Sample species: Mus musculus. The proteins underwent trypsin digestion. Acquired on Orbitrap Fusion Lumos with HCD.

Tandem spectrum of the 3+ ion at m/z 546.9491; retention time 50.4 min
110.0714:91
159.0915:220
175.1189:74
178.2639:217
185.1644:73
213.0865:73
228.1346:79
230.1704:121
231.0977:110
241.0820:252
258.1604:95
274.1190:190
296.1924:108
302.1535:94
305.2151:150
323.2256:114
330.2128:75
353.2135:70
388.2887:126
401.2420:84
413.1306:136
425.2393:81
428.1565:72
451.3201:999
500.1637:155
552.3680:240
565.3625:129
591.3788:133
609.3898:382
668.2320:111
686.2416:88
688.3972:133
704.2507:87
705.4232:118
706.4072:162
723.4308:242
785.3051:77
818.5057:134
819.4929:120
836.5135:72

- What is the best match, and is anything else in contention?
  EEGDSWVLNGTK[TMTpro] - 0.99

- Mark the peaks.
  159.0915	Imm-W
228.1346	int(LN)
231.0977	a2
241.0820	b2-H2O
274.1190	int(SW)
296.1924	y3-H2O++
305.2151	intact tag
353.2135	y4-H2O++
413.1306	b4-H2O
451.3201	y1
500.1637	b5-H2O
552.3680	y2
591.3788	y3-H2O
609.3898	y3
686.2416	b6-H2O
704.2507	b6
705.4232	y4-H2O
706.4072	y4-NH3
723.4308	y4
785.3051	b7-H2O
818.5057	y5-H2O
819.4929	y5-NH3
836.5135	y5

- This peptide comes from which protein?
  Short-chain specific acyl-CoA dehydrogenase, mitochondrial (Acads, Q07417), residues 172 to 183.

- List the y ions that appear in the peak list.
  y1, y2, y3, y4 and y5.

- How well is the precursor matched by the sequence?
  Against the calculated m/z of 546.9480, the error is +2.0 ppm.